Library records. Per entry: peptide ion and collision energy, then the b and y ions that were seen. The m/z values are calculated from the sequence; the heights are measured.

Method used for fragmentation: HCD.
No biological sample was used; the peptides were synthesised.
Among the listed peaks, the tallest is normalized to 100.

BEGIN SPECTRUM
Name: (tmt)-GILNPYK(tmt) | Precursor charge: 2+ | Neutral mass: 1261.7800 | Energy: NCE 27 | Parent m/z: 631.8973
- (287.1917, 34) <b1>
- (376.2757, 38) <y1>
- (400.2757, 54) <b2>
- (513.3598, 46) <b3>
- (539.3391, 10) <y2>
- (627.4027, 83) <b4>
- (636.3918, 100) <y3>
- (724.4555, 5) <b5>
- (750.4348, 41) <y4>
- (863.5188, 26) <y5>
- (887.5188, 8) <b6>
- (976.6029, 6) <y6>
END SPECTRUM

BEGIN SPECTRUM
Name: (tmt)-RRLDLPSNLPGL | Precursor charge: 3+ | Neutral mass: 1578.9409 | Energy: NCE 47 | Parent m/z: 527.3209
- (132.1019, 5) <y1>
- (189.1234, 5) <y2>
- (271.6898, 6) <b2^2>
- (286.1761, 42) <y3>
- (328.2319, 5) <b3^2>
- (385.7454, 100) <b4^2>
- (442.2874, 10) <b5^2>
- (490.8138, 5) <b6^2>
- (534.3298, 8) <b7^2>
- (542.3724, 2) <b2>
- (591.3513, 42) <b8^2>
- (655.4565, 1) <b3>
- (770.4835, 5) <b4>
- (1181.6952, 2) <b8>
END SPECTRUM

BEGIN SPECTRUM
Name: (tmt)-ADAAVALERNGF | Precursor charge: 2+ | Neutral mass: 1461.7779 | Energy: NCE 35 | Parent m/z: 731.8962
- (166.0863, 4) <y1>
- (223.1077, 6) <y2>
- (301.2073, 30) <b1>
- (337.1506, 4) <y3>
- (416.2343, 100) <b2>
- (453.2456, 4) <y8^2>
- (487.2714, 27) <b3>
- (493.2518, 38) <y4>
- (558.3085, 57) <b4>
- (563.8245, 37) <b9^2>
- (620.8460, 13) <b10^2>
- (622.2944, 11) <y5>
- (649.3568, 13) <b11^2>
- (657.3769, 71) <b5>
- (728.4140, 80) <b6>
- (735.3784, 7) <y6>
- (806.4155, 21) <y7>
- (841.4981, 28) <b7>
- (905.4839, 16) <y8>
- (970.5406, 23) <b8>
- (976.5211, 18) <y9>
- (1047.5582, 68) <y10>
- (1162.5851, 23) <y11>
END SPECTRUM

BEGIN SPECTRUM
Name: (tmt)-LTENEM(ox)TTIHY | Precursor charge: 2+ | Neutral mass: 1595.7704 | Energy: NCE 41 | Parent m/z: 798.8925
- (182.0812, 3) <y1>
- (319.1401, 72) <y2>
- (343.2543, 31) <b1>
- (432.2242, 3) <y3>
- (444.3019, 26) <b2>
- (533.2719, 6) <y4>
- (573.3445, 50) <b3>
- (687.3875, 67) <b4>
- (816.4301, 100) <b5>
- (963.4655, 9) <b6>
- (1064.5132, 5) <b7>
- (1165.5608, 2) <b8>
END SPECTRUM

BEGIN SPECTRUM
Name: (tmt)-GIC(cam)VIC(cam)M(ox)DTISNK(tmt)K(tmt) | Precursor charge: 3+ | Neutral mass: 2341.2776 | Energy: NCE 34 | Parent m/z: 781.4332
- (287.1917, 18) <b1>
- (367.2704, 6) <y2^2>
- (376.2757, 35) <y1>
- (400.2757, 24) <b2>
- (424.2919, 6) <y3^2>
- (467.8079, 29) <y4^2>
- (524.3500, 18) <y5^2>
- (560.3064, 24) <b3>
- (574.8738, 100) <y6^2>
- (632.3873, 18) <y7^2>
- (659.3748, 35) <b4>
- (733.5336, 6) <y2>
- (772.4589, 71) <b5>
- (785.9203, 6) <y9^2>
- (842.4623, 6) <y10^2>
- (847.5765, 6) <y3>
- (932.4895, 6) <b6>
- (934.6086, 24) <y4>
- (972.0118, 6) <y12^2>
END SPECTRUM

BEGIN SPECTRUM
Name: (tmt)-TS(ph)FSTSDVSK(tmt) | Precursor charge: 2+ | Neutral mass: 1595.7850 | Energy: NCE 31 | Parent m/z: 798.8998
- (331.2179, 56) <b1>
- (376.2757, 71) <y1>
- (463.3078, 70) <y2>
- (498.2162, 9) <b2>
- (562.3762, 100) <y3>
- (677.4031, 17) <y4>
- (764.4351, 29) <y5>
- (865.4828, 22) <y6>
- (952.5148, 26) <y7>
- (1035.4233, 9) <b7>
- (1099.5833, 32) <y8>
END SPECTRUM

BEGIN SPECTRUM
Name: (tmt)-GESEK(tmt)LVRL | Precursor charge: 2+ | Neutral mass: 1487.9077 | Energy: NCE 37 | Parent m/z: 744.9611
- (287.1917, 22) <b1>
- (288.2030, 19) <y2>
- (387.2714, 17) <y3>
- (416.2343, 46) <b2>
- (429.3103, 29) <y5^2>
- (493.8316, 4) <y6^2>
- (495.2870, 19) <b5^2>
- (500.3555, 12) <y4>
- (503.2663, 13) <b3>
- (537.3477, 40) <y7^2>
- (551.8290, 33) <b6^2>
- (601.3633, 56) <b7^2>
- (601.8690, 24) <y8^2>
- (632.3089, 37) <b4>
- (679.4138, 100) <b8^2>
- (857.6134, 35) <y5>
- (986.6560, 6) <y6>
- (989.5668, 8) <b5>
- (1073.6880, 28) <y7>
- (1102.6509, 9) <b6>
- (1201.7192, 17) <b7>
- (1202.7306, 18) <y8>
END SPECTRUM

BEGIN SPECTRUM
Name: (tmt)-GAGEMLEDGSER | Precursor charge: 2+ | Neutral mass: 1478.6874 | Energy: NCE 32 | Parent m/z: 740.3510
- (175.1190, 47) <y1>
- (287.1917, 7) <b1>
- (358.2288, 6) <b2>
- (391.1936, 3) <y3>
- (448.2150, 100) <y4>
- (544.2928, 12) <b4>
- (563.2420, 18) <y5>
- (675.3333, 23) <b5>
- (692.2845, 3) <y6>
- (788.4174, 14) <b6>
- (917.4600, 29) <b7>
- (936.4091, 11) <y8>
- (1032.4869, 69) <b8>
- (1065.4517, 4) <y9>
- (1089.5084, 9) <b9>
- (1122.4731, 11) <y10>
- (1176.5404, 4) <b10>
- (1193.5103, 7) <y11>
- (1305.5830, 18) <b11>
END SPECTRUM

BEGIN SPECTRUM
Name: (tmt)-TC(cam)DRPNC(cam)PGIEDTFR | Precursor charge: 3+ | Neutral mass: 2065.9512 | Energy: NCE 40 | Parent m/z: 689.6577
- (175.1190, 81) <y1>
- (322.1874, 10) <y2>
- (331.2179, 15) <b1>
- (381.6919, 12) <b4^2>
- (423.2350, 100) <y3>
- (467.7351, 5) <y8^2>
- (487.2398, 10) <b6^2>
- (491.2485, 12) <b2>
- (538.2620, 20) <y4>
- (567.2551, 17) <b7^2>
- (606.2755, 45) <b3>
- (615.7815, 4) <b8^2>
- (644.2922, 46) <b9^2>
- (667.3046, 15) <y5>
- (700.8342, 17) <b10^2>
- (731.3488, 17) <y12^2>
- (762.3766, 5) <b4>
- (765.3555, 15) <b11^2>
- (780.3887, 8) <y6>
- (822.8690, 61) <b12^2>
- (837.4101, 29) <y7>
- (868.8776, 4) <y14^2>
- (873.3929, 5) <b13^2>
- (934.4629, 62) <y8>
- (946.9271, 10) <b14^2>
- (973.4723, 3) <b6>
- (1094.4935, 9) <y9>
- (1208.5365, 6) <y10>
- (1287.5771, 5) <b9>
- (1305.5892, 29) <y11>
END SPECTRUM

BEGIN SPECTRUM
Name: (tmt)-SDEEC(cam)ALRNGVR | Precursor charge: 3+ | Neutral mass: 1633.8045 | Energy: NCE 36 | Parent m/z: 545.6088
- (175.1190, 100) <y1>
- (274.1874, 6) <y2>
- (301.1801, 2) <y5^2>
- (317.2022, 6) <b1>
- (331.2088, 22) <y3>
- (357.7221, 2) <y6^2>
- (393.2407, 7) <y7^2>
- (432.2292, 50) <b2>
- (445.2518, 27) <y4>
- (473.2560, 50) <y8^2>
- (537.7773, 30) <y9^2>
- (561.2718, 58) <b3>
- (595.7873, 16) <b8^2>
- (602.2986, 59) <y10^2>
- (652.8088, 8) <b9^2>
- (659.8121, 9) <y11^2>
- (681.3195, 57) <b10^2>
- (690.3144, 73) <b4>
- (730.8537, 62) <b11^2>
- (850.3450, 25) <b5>
- (921.3821, 26) <b6>
- (1034.4662, 4) <b7>
END SPECTRUM

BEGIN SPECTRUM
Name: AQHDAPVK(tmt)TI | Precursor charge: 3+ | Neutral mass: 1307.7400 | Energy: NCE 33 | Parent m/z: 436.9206
- (132.1019, 37) <y1>
- (200.1030, 7) <b2>
- (226.5981, 2) <b4^2>
- (233.1496, 87) <y2>
- (262.1166, 5) <b5^2>
- (310.6430, 79) <b6^2>
- (337.1619, 24) <b3>
- (360.1772, 3) <b7^2>
- (393.7680, 4) <y5^2>
- (452.1888, 46) <b4>
- (523.2260, 100) <b5>
- (538.8062, 73) <b8^2>
- (589.3300, 10) <b9^2>
- (590.4075, 79) <y3>
- (620.2787, 7) <b6>
- (689.4759, 4) <y4>
END SPECTRUM